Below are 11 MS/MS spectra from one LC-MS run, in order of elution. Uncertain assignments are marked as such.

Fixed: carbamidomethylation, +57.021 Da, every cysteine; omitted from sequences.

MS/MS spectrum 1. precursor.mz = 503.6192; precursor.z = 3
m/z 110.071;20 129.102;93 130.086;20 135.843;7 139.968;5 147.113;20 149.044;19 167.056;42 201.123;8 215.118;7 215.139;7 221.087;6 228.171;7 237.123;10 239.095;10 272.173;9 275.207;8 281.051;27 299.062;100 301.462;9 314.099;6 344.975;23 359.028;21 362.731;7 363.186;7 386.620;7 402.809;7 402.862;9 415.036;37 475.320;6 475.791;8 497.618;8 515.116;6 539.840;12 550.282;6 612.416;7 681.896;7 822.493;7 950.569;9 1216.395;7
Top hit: EDSVKPGAHLTVKK
Probability correct: 90%
Monoisotopic mass: 1507.8358 Da; Measured neutral mass: 1507.836 Da
Peak annotations:
H immonium: 110.07
y1-H2O: 129.10
y1-NH3: 130.09
y1: 147.11
y2: 275.21
b3-H2O: 314.10
y4: 475.32
y9^2+: 475.79
parent-H2O^3+: 497.62
y10^2+: 539.84
y13-NH3^2+: 681.90
y9: 950.57

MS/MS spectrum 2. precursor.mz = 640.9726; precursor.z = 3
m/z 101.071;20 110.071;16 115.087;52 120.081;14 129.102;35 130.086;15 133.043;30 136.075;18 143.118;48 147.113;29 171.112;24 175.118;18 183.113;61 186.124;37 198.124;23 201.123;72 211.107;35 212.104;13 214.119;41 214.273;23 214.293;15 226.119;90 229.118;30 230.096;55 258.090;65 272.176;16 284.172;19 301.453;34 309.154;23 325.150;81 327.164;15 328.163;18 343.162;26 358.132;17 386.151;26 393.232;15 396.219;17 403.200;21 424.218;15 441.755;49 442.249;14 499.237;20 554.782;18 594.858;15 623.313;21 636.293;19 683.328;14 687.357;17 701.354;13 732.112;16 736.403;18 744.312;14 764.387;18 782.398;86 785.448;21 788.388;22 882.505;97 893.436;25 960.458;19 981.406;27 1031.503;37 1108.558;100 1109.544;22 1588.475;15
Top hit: EVNVNPCPTQPCQLHK
Probability correct: 90%
Monoisotopic mass: 1919.8982 Da; Measured neutral mass: 1919.896 Da
Peak annotations:
Q immonium: 101.07
H immonium: 110.07
y1-H2O: 129.10
y1-NH3: 130.09
C(cam) immonium: 133.04
y1: 147.11
a2: 201.12
b2-H2O: 211.11
b2: 229.12
y2: 284.17
int. PTQ-H2O: 309.15
b3-H2O: 325.15
int. PTQ: 327.16
int. NVN: 328.16
b3: 343.16
int. QPC: 386.15
b4-H2O: 424.22
int. PCQL: 499.24
y9^2+: 554.78
b6-NH3: 636.29
y11^2+: 683.33
y6: 782.40
y7-NH3: 893.44
y9: 1108.56

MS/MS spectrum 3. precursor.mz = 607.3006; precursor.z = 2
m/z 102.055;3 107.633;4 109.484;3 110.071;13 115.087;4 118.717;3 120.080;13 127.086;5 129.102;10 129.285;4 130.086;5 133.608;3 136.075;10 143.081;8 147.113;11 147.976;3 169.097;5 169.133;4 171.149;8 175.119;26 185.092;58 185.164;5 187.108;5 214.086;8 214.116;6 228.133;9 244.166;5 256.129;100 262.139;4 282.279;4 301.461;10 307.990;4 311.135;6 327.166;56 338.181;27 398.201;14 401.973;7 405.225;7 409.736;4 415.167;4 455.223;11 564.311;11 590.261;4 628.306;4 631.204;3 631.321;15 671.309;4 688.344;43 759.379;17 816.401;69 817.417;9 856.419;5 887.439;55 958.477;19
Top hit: (ac)-AAAAAGAGPEMVR
Probability correct: 99%
Monoisotopic mass: 1212.5921 Da; Measured neutral mass: 1212.587 Da
Peak annotations:
E immonium: 102.06
int. AA-CO: 115.09
int. AA: 143.08
y1: 175.12
b2: 185.09
int. AAA: 214.12
a3: 228.13
b3: 256.13
b4: 327.17
b5: 398.20
y3: 405.23
int. GPEM: 415.17
b6: 455.22
y5: 631.32
y6: 688.34
y7: 759.38
y8: 816.40
y9: 887.44
y10: 958.48

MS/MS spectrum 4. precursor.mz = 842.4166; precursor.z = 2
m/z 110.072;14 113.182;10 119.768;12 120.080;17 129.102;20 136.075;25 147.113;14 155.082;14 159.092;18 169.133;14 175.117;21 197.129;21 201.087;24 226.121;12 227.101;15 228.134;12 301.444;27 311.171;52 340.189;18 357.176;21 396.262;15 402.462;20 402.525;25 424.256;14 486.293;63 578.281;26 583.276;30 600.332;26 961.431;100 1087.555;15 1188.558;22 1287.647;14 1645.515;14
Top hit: EAVPVNIPEAQEEMK
Probability correct: 90%
Monoisotopic mass: 1682.8185 Da; Measured neutral mass: 1682.819 Da
Peak annotations:
y1-H2O: 129.10
y1: 147.11
b2: 201.09
int. PVN: 311.17
int. IPE: 340.19
int. PVNI: 424.26
y8: 961.43
y10: 1188.56

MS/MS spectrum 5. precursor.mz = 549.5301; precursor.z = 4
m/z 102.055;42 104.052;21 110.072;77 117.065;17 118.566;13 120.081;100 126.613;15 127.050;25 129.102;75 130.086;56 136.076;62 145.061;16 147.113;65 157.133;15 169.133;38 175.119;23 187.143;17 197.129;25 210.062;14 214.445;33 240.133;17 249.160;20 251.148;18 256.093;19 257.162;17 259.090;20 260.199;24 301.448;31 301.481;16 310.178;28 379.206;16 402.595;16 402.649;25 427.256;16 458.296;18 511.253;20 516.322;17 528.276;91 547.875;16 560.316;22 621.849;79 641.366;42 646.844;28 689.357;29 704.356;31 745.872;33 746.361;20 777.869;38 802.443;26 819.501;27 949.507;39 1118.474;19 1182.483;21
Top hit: KQEAAIM(ox)DYNRDIEEILK
Probability correct: 90%
Monoisotopic mass: 2194.0940 Da; From protein: Laminin subunit gamma-1 (LAMC1, A0A8D0REQ7); Organism: Sus scrofa; Measured neutral mass: 2194.091 Da
Peak annotations:
E immonium: 102.06
M immonium: 104.05
b2-H2O^2+: 120.08
y1-H2O: 129.10
y1-NH3: 130.09
Y immonium: 136.08
y1: 147.11
y3^2+: 187.14
b2-NH3: 240.13
b2: 257.16
y2: 260.20
b5-NH3: 511.25
b5: 528.28
b6: 641.37
y10^2+: 646.84
y11^2+: 704.36
y12-CH4SO^2+: 745.87
y12^2+: 777.87
Likely interfering peptide: GSEEPPVFLEIHYK, charge 3, m/z 548.94; its peaks: b2 145.06, y2 310.18, y4 560.32, y5 689.36, y6 802.44, y7 949.51

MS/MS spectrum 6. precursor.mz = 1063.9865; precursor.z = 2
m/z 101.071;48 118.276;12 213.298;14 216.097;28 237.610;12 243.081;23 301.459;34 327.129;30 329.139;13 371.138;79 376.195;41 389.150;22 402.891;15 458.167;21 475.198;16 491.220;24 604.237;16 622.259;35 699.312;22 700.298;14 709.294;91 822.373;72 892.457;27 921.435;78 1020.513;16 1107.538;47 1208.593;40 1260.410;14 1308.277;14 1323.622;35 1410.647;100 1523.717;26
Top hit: EMQSQISDTSVVLSMDNSR
Probability correct: 99%
Monoisotopic mass: 2125.9620 Da; Measured neutral mass: 2125.958 Da
Peak annotations:
Q immonium: 101.07
int. QS: 216.10
b2-H2O: 243.08
b3-H2O: 371.14
y3: 376.20
b3: 389.15
b4-H2O: 458.17
int. MQSQ: 475.20
y4: 491.22
b5: 604.24
y5: 622.26
b6-H2O: 699.31
b6-NH3: 700.30
y6: 709.29
y7: 822.37
y8: 921.44
y9: 1020.51
y10: 1107.54
y11: 1208.59
y12: 1323.62
y13: 1410.65
y14: 1523.72

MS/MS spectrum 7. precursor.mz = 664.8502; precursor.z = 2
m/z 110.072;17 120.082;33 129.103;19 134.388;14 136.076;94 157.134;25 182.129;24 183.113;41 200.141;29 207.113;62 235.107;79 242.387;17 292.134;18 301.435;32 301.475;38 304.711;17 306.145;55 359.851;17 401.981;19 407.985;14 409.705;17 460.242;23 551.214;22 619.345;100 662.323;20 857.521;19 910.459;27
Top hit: YAALYQPLFDK
Probability correct: 65%
Also possible: something unlisted - 35%
Measured neutral mass: 1327.686 Da
Peak annotations:
F immonium: 120.08
y1-H2O: 129.10
Y immonium: 136.08
a2: 207.11
b2: 235.11
b3: 306.15
y5: 619.35
y7: 910.46

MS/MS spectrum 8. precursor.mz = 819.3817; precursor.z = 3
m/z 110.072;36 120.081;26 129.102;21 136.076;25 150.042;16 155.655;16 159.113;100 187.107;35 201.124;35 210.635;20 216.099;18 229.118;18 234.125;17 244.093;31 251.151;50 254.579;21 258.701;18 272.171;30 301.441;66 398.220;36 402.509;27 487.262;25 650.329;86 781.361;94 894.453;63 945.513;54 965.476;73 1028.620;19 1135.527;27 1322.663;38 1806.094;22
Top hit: SVGQYDNHGSFGELALMYNTPR
Probability correct: 90%
Monoisotopic mass: 2455.1227 Da; Measured neutral mass: 2455.123 Da
Peak annotations:
H immonium: 110.07
F immonium: 120.08
Y immonium: 136.08
a2: 159.11
b2: 187.11
int. NT: 216.10
y2: 272.17
y4: 487.26
y5: 650.33
y6: 781.36
y7: 894.45
y8: 965.48
y20^2+: 1135.53

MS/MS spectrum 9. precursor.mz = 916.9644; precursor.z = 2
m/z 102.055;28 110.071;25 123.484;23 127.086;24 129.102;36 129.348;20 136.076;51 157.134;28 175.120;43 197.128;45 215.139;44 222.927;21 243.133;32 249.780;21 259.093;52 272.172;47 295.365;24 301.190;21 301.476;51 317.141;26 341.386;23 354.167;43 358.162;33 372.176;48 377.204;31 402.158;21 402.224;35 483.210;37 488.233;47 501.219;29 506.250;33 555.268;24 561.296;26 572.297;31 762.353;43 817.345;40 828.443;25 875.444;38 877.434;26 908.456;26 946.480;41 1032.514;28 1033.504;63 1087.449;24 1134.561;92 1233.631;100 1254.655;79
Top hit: ELEEVVTSALQQETEK
Probability correct: 90%
Monoisotopic mass: 1831.9051 Da; Measured neutral mass: 1831.914 Da
Peak annotations:
a1: 102.06
y1-H2O: 129.10
a2: 215.14
b2: 243.13
int. EE: 259.09
b3-H2O: 354.17
int. EEV: 358.16
b3: 372.18
y3: 377.20
b4-H2O: 483.21
y4-H2O: 488.23
b4: 501.22
y4: 506.25
y6: 762.35
y7: 875.44
y8: 946.48
y9: 1033.50
y10: 1134.56
y11: 1233.63

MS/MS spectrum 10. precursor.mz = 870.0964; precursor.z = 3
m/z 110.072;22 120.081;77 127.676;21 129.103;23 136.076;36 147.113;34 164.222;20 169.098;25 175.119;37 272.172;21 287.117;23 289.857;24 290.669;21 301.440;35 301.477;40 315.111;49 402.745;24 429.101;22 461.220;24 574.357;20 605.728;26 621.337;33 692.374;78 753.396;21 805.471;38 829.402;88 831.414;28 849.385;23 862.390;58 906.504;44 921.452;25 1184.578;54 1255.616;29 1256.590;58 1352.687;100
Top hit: GHGIYLGMPGCLPAYDTLAGEFIR
Probability correct: 90%
Monoisotopic mass: 2607.2614 Da; From protein: Endoplasmic reticulum resident protein 29 (ERP29, F1RJM2); Organism: Sus scrofa; Measured neutral mass: 2607.267 Da
Peak annotations:
H immonium: 110.07
F immonium: 120.08
Y immonium: 136.08
int. PA: 169.10
y1: 175.12
int. PGC: 315.11
y5: 621.34
y6: 692.37
b8: 829.40
y8: 906.50
b12: 1256.59
y12: 1352.69

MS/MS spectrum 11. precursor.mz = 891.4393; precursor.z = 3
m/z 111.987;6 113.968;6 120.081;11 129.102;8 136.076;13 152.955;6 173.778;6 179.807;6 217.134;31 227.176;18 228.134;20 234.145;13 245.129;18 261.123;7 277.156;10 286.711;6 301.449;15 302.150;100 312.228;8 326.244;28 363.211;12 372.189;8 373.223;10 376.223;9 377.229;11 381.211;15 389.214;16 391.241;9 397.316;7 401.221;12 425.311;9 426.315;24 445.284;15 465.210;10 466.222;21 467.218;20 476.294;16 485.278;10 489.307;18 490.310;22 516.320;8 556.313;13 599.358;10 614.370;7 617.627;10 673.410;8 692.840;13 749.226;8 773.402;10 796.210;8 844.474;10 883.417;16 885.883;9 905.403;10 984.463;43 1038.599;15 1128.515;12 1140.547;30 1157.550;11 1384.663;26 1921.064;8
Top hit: QFLLAAEATDDIPFGVTSNSDVFSK
Probability correct: 90%
Monoisotopic mass: 2671.3017 Da; Measured neutral mass: 2671.296 Da
Peak annotations:
F immonium: 120.08
y1-H2O: 129.10
y2: 234.15
int. PFG: 302.15
b3-NH3: 372.19
y3: 381.21
b3: 389.21
b4-NH3: 485.28
b5-NH3: 556.31
y13^2+: 692.84
y8: 883.42
y9: 984.46
y11: 1140.55
b11-H2O: 1157.55
y13: 1384.66

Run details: Biological source: Sus scrofa domesticus. Protein digestion was performed with trypsin. Mass spectrometer: Q Exactive HF. Fragmentation method: HCD.